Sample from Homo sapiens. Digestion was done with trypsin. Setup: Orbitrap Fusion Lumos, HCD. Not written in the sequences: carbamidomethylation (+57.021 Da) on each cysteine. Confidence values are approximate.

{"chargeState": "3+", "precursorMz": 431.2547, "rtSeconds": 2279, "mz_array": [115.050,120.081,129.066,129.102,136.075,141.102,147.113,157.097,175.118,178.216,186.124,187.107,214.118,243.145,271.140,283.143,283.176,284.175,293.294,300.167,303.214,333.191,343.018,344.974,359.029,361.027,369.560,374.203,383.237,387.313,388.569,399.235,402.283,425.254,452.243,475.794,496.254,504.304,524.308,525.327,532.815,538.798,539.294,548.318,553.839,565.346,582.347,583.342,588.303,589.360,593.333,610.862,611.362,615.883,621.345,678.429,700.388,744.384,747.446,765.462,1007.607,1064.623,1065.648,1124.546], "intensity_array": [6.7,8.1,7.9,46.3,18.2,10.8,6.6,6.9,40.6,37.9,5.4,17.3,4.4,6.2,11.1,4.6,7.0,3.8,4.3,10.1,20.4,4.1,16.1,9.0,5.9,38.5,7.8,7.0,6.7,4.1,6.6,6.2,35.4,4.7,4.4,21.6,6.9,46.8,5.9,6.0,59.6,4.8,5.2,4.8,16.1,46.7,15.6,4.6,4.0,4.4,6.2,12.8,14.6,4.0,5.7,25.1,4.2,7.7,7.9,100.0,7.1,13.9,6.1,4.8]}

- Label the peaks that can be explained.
  175.118 (y(1)); 303.214 (y(2)); 402.283 (y(3)); 565.346 (y(4)); 283.176 (y(4) 2+); 678.429 (y(5)); 765.462 (y(6)); 383.237 (y(6) 2+); 1007.607 (y(7)); 504.304 (y(7) 2+); 1064.623 (y(8)); 532.815 (y(8) 2+); 582.347 (y(9) 2+); 388.569 (y(9) 3+); 610.862 (y(10) 2+); 129.066 (b(2)); 548.318 (y(4)-NH3); 747.446 (y(6)-H2O); 425.254 (precursor-H2O 3+); 129.102 (GV-CO internal); 157.097 (GV internal); 214.118 (GVG internal); 300.167 (GK[GG] internal); 399.235 (VGK[GG] internal); 136.075 (Imm-Y); 611.362 (y(10) 2+ iso1)

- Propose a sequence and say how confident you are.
  AGVGK[GG]SLYVKR
Probability correct: 0.99